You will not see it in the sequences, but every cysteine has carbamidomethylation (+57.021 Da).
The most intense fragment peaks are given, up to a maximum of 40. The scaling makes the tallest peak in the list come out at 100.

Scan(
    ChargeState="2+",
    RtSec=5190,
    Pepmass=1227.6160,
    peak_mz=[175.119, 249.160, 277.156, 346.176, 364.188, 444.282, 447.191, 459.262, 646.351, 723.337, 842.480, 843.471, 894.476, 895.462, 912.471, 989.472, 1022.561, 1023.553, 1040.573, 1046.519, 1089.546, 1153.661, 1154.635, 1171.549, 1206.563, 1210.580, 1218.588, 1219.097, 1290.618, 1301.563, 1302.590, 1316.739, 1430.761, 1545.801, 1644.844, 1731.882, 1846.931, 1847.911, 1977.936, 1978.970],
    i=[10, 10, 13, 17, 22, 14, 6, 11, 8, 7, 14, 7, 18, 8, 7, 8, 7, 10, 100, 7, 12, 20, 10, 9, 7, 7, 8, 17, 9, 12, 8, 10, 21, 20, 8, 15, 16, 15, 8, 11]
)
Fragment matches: 646.351: y5 | 842.480: y7 +PV | 1040.573: y9 +PT | 1153.661: y10 +I | 1316.739: y11 +Y | 1430.761: y12 +N | 1545.801: y13 +D | 1644.844: y14 +V | 1731.882: y15 +S | 1846.931: y16 +D | 1977.936: y17 +M | 989.472: y17++ | 1089.546: y19++ +SL | 277.156: b2 +IY | 364.188: b3 +S | 723.337: b6 +LMD | 1301.563: b11 | 1022.561: y9-H2O | 1023.553: y9-NH3 | 346.176: b3-H2O | 459.262: b4-H2O | 249.160: a2 | 1218.588: prec-H2O++ | 1219.097: prec-NH3++ | 447.191: SLMD internal
Match: IYSLMDSVDNYIPTPVRDIDK
Reliability: 0.99
Theoretical neutral mass: 2453.2148 Da
Matched intensity: 73%
Bond coverage: 13 of 20
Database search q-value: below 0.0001
Source protein: Elongation factor Tu, chloroplastic (tufA, D1J725)
Location: 199-219
Taxon: Ectocarpus siliculosus
Order taken from the database: I1-Y2, P13-T14, P15-V16, R17-K21

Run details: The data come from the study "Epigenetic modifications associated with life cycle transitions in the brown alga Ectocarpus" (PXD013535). organism=Ectocarpus siliculosus. Sample conditions: strain: Ec32; material: histones from isolated nuclei; extract: acid-extracted histones, SDS-PAGE gel band, protease digest. Proteolysis was carried out with trypsin. Run on Q Exactive HF-X, fragmented with HCD.